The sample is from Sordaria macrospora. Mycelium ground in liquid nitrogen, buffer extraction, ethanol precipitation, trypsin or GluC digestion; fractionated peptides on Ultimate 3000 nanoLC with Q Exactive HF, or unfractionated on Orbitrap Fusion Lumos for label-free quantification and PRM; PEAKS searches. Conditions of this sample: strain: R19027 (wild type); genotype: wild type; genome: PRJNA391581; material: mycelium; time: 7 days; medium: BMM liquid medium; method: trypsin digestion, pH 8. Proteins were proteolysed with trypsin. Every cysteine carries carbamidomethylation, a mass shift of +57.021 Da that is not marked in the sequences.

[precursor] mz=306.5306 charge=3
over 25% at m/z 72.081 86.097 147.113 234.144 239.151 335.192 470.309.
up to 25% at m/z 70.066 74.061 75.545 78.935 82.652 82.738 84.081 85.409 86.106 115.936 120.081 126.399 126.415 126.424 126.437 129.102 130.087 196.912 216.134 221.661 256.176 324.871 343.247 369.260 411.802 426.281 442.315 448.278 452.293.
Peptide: VRITLTSK
Conf.: very strong
Modifications: none
Theoretical neutral mass: 916.5706 Da
Bond coverage: 6 of 7
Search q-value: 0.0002
Protein: Small ribosomal subunit protein uS10 domain-containing protein (SMACR_05897, A0A8S8ZYX1)
Species: Sordaria macrospora
Precursor neutral mass: 916.570 Da
Marked peaks: 147.113 y1, 74.061 y1++, 234.144 y2, 335.192 y3, 448.278 y4, 256.176 b2, 369.260 b3, 470.309 b4, 129.102 y1-H2O, 130.087 y1-NH3, 216.134 y2-H2O, 239.151 b2-NH3, 120.081 b2-NH3++, 452.293 b4-H2O, 442.315 a4, 72.081 immonium V, 84.081 immonium K-NH3, 86.097 immonium L/I